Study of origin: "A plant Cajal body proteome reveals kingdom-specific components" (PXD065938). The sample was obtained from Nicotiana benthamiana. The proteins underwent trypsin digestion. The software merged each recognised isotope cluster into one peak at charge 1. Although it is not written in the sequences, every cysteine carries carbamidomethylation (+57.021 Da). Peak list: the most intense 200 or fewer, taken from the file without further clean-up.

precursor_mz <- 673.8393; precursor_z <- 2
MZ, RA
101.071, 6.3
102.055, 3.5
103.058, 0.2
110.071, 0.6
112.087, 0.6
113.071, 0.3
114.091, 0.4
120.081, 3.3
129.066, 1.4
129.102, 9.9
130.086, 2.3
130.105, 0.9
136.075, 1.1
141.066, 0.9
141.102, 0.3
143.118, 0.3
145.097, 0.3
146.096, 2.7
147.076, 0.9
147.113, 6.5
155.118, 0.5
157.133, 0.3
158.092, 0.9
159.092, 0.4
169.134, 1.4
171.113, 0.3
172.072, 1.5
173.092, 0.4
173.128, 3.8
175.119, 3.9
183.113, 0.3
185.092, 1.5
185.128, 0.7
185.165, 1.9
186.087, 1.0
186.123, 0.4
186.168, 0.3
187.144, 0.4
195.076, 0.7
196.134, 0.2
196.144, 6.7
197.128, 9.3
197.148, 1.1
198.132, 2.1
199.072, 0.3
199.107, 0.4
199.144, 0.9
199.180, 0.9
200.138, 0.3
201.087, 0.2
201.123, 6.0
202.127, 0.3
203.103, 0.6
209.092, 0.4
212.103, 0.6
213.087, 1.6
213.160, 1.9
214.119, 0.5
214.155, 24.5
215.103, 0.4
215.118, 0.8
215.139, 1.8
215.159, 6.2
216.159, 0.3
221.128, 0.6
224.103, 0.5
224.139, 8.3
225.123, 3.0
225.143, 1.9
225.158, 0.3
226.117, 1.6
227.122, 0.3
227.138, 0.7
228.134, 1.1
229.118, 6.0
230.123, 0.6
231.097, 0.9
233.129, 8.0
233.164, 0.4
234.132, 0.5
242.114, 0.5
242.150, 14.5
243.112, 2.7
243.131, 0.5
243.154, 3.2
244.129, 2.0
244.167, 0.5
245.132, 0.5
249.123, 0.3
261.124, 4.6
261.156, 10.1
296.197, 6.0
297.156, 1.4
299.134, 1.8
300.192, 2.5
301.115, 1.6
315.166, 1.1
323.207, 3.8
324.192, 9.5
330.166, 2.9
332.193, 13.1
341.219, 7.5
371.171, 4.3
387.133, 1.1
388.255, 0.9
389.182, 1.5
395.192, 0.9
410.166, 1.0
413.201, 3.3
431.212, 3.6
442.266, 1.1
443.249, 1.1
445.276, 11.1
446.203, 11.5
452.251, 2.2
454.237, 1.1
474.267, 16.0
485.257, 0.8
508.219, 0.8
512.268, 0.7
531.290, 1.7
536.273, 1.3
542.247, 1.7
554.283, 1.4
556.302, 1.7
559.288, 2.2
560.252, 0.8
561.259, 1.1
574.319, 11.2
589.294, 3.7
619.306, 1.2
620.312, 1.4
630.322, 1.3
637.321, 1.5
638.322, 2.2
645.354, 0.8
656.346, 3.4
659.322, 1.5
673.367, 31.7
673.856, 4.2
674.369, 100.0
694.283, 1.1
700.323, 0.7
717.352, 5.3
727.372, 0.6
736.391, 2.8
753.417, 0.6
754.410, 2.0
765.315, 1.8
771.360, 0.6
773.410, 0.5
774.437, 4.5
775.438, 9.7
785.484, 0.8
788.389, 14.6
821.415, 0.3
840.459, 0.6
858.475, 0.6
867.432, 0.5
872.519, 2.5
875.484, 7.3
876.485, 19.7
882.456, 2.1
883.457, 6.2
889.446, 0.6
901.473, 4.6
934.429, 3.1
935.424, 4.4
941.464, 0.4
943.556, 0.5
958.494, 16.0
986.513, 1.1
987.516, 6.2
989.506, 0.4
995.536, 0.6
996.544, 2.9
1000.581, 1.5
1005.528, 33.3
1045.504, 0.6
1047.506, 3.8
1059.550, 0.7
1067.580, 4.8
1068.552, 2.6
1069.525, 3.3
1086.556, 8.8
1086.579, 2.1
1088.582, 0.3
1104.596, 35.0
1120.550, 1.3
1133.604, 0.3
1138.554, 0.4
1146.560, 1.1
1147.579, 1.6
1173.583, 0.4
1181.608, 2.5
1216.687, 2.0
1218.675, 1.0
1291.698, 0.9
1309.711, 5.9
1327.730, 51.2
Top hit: [+26.0157]-FSQGLAQDPTTR
Certainty: fair, 80%
Ion assignments: 175.119 = y1, 474.267 = y4, 589.294 = y5, 717.352 = y6, 788.389 = y7, 901.473 = y8, 958.494 = y9, 1086.556 = y10, 1173.583 = y11, 261.124 = b2, 389.182 = b3, 446.203 = b4, 559.288 = b5, 630.322 = b6, 158.092 = y1-NH3, 700.323 = y6-NH3, 771.360 = y7-NH3, 883.457 = y8-H2O, 941.464 = y9-NH3, 1068.552 = y10-H2O, 1069.525 = y10-NH3, 243.112 = b2-H2O, 371.171 = b3-H2O, 146.096 = a1, 233.129 = a2, 531.290 = a5, 242.150 = internal GLA, 101.071 = immonium Q, 112.087 = immonium R-NH3, 120.081 = immonium F, 234.132 = a2 isotope, 243.154 = internal GLA isotope